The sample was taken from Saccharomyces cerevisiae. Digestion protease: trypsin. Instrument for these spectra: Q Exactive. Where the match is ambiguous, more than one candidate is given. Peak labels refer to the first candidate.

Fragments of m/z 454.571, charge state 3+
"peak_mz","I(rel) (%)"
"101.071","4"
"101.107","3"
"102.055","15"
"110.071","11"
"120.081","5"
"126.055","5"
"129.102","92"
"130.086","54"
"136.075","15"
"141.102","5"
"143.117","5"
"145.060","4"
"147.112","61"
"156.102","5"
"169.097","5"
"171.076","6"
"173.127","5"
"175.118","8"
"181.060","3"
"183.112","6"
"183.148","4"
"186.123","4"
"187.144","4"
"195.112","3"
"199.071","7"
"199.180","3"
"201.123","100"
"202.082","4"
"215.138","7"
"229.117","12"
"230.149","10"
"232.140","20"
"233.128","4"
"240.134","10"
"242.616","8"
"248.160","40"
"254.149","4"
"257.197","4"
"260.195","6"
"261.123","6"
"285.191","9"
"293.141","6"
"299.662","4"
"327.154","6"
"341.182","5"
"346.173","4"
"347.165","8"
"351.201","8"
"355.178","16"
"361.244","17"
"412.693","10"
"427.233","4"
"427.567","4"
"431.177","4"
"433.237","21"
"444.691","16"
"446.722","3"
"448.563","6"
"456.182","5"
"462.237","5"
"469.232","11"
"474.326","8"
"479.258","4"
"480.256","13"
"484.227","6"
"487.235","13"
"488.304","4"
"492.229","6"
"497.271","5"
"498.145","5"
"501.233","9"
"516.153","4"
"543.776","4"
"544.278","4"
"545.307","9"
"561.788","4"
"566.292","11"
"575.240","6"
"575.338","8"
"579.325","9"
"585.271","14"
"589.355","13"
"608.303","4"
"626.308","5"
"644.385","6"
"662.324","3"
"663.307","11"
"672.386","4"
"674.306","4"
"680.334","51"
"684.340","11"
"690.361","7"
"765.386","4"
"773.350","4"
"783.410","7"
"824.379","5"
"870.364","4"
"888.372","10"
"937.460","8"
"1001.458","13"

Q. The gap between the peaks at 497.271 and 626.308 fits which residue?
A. Measured gap 129.037 versus residue mass 129.043: a match to glutamate (E).

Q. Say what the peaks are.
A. 147.112 [y1], 248.160 [y2], 361.244 [y3], 474.326 [y4], 589.355 [y5], 561.788 [y9^2], 240.134 [b2], 497.271 [b4], 626.308 [b5], 773.350 [b6], 888.372 [b7], 444.691 [b7^2], 1001.458 [b8], 501.233 [b8^2], 608.303 [b10^2], 129.102 [y1-H2O], 130.086 [y1-NH3], 230.149 [y2-H2O], 672.386 [y6-CH4SO], 351.201 [b3-NH3], 479.258 [b4-H2O], 824.379 [b7-CH4SO], 870.364 [b7-H2O], 937.460 [b8-CH4SO], 492.229 [b8-H2O^2], 433.237 [precursor-CH4SO^3], 448.563 [precursor-H2O^3], 101.071 [Imm-Q], 101.107 [Imm-K], 102.055 [Imm-E]

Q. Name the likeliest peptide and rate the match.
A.
1. (pyro)-QKKEEM(ox)DLITK (0.99)

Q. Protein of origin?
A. Obg-like ATPase 1 (OLA1, P38219), residues 182 to 192.

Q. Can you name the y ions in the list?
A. y1, y2, y3, y4, y5 and y9.

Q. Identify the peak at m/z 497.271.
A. Ion b4 is the peak at m/z 497.271: the first 4 residues (QKKE), charge 1+.

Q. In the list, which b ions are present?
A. b2, b4, b5, b6, b7, b8 and b10.